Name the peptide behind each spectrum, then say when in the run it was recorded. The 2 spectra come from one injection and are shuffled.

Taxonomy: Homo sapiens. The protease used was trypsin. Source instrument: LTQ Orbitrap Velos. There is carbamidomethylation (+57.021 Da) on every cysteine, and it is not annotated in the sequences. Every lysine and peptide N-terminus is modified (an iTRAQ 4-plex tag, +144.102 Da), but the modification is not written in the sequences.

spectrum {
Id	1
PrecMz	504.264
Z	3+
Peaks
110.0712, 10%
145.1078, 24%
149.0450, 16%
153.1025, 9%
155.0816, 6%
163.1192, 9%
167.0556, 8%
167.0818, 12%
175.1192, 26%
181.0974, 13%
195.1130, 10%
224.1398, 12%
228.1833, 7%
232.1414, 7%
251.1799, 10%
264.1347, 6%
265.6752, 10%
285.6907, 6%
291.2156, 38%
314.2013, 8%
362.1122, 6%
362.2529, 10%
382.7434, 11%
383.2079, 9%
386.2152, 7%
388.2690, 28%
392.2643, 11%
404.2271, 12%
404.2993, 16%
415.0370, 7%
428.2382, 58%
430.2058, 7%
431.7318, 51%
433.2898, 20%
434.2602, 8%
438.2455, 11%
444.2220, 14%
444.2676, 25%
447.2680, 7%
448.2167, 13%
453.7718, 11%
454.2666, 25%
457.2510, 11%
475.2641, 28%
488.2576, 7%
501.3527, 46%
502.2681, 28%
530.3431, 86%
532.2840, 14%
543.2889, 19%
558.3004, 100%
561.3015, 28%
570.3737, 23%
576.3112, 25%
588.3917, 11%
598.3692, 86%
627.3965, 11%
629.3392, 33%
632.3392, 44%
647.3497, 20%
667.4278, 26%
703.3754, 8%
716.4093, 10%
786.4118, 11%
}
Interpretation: TDSLAAT[Phospho]PPAAK
Probability: 99%
Fragment annotation: 145.1078: whole tag, 265.6752: y4++, 291.2156: y1, 314.2013: y5++, 362.2529: y2, 430.2058: b3-H2O, 433.2898: y3, 448.2167: b3, 530.3431: y4, 532.2840: y9++, 543.2889: b4-H2O, 561.3015: b4, 627.3965: y5, 632.3392: b5, 703.3754: b6, 786.4118: b7-H3PO4
Retention time: 38.3 min

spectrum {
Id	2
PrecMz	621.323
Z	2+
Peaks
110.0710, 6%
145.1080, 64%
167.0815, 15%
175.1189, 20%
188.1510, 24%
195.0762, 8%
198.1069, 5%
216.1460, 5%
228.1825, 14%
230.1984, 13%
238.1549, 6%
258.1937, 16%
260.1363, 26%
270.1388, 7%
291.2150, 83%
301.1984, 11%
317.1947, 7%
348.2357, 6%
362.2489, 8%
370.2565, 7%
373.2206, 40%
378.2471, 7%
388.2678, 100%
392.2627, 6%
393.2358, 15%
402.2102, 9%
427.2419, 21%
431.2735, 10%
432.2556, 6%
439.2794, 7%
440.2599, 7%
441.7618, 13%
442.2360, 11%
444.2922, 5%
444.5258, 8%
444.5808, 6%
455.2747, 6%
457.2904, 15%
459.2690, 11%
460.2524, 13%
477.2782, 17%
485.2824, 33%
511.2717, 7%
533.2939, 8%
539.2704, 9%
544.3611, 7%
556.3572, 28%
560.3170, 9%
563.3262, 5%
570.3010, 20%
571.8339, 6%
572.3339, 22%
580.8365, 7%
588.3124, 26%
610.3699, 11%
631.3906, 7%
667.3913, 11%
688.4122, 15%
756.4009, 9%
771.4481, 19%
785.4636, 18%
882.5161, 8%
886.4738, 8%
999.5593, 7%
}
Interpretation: LDSQVS[Phospho]PK
Probability: 99%
Fragment annotation: 145.1080: whole tag, 230.1984: a1, 258.1937: b1, 291.2150: y1, 370.2565: y2-H2O, 373.2206: b2, 388.2678: y2, 432.2556: a3, 457.2904: y3-H3PO4, 460.2524: b3, 556.3572: y4-H3PO4, 560.3170: a4, 570.3010: b4-H2O, 572.3339: precursor-H3PO4++, 588.3124: b4, 756.4009: b6-H3PO4, 771.4481: y6-H3PO4, 886.4738: y7-H3PO4
Retention time: 27.6 min